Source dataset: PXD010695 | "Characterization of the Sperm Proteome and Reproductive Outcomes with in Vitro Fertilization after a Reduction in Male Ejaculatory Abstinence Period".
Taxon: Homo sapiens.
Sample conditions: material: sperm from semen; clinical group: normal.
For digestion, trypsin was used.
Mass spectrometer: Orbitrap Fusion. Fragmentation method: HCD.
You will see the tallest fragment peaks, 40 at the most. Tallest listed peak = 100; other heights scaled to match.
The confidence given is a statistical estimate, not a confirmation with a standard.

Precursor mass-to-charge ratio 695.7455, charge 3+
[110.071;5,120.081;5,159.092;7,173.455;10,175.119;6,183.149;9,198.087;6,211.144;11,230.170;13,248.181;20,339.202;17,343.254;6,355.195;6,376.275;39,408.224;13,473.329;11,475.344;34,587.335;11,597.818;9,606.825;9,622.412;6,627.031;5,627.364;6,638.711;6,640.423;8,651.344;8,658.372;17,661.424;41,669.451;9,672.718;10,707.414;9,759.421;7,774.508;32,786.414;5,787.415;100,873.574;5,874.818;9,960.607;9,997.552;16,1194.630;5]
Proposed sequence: [TMT6plex]-GATGAAEPLQSVLWVK[TMT6plex] (0.99)
Modifications: a TMT 6/10/11-plex tag on the N-terminus and a TMT 6/10/11-plex tag on K16
Calculated monoisotopic mass: 2084.2036 Da
Share of listed intensity explained: 67%
Backbone bonds with an ion: 10 of 15
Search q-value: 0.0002
Protein match: Ceramide kinase (CERK, Q8TCT0)
Taxon: Homo sapiens
Precursor neutral mass: 2084.215 Da
Interpreted peaks: 159.092 (imm(W)), 183.149 (internal PL-28), 211.144 (internal PL), 230.170 (intact tag), 339.202 (internal PLQ), 376.275 (y1), 475.344 (y2), 587.335 (b5), 658.372 (b6), 661.424 (y3), 759.421 (a7), 774.508 (y4), 787.415 (b7), 873.574 (y5), 960.607 (y6), 997.552 (b9), 1194.630 (b11-18)